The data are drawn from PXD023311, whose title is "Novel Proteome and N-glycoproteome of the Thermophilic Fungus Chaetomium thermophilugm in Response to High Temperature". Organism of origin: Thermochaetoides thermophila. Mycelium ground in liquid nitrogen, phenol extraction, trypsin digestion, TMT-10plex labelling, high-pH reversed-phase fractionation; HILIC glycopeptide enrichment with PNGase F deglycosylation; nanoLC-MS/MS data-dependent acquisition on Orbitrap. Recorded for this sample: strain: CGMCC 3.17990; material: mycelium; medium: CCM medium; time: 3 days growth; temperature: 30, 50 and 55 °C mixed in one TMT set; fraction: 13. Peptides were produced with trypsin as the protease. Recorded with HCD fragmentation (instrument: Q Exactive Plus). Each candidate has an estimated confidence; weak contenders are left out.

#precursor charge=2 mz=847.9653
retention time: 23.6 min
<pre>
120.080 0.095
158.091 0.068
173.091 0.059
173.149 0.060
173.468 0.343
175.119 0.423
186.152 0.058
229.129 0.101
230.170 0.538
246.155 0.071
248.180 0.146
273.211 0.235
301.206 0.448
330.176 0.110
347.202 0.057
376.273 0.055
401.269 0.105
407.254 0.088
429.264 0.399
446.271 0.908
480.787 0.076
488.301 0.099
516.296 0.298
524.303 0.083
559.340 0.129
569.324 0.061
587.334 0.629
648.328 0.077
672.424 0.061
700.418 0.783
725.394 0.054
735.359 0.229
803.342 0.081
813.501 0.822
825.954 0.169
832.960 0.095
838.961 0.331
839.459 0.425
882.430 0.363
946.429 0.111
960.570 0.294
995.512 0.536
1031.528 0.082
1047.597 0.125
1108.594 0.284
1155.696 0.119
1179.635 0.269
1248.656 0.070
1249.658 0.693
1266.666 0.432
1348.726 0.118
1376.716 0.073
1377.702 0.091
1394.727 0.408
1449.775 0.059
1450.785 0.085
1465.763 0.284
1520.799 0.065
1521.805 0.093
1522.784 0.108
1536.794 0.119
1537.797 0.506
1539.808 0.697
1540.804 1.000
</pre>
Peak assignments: 175.119 y(1), 246.155 y(2), 347.202 y(3), 446.271 y(4), 648.328 y(6), 735.359 y(7), 882.430 y(8), 995.512 y(9), 1108.594 y(10), 1179.635 y(11), 1266.666 y(12), 1394.727 y(13), 301.206 b(1), 429.264 b(2), 516.296 b(3), 587.334 b(4), 700.418 b(5), 813.501 b(6), 960.570 b(7), 1047.597 b(8), 1249.658 b(10), 1348.726 b(11), 1449.775 b(12), 1520.799 b(13), 158.091 y(1)-NH3, 229.129 y(2)-NH3, 330.176 y(3)-NH3, 1248.656 y(12)-H2O, 1376.716 y(13)-H2O, 1377.702 y(13)-NH3, 569.324 b(4)-H2O, 273.211 a(1), 401.269 a(2), 488.301 a(3), 559.340 a(4), 672.424 a(5), 838.961 precursor-H2O++, 839.459 precursor-NH3++, 173.091 internal-TA, 120.080 imm(F), 230.170 whole tag, 1450.785 b(12) isotope, 1521.805 b(13) isotope
Potential peptides: {"[+229.1629]-AQSAILFSSDVTAR": 0.99}
Formula: C71[13C]4H124N19[15N]O24; Theoretical neutral mass: 1693.9202 Da; Error: -2.4 ppm; Intensity explained: 73%; Source protein: ATP-dependent RNA helicase (CTHT_0033080, G0S5I5); Protein positions: 406-419; Protein's organism: Chaetomium thermophilum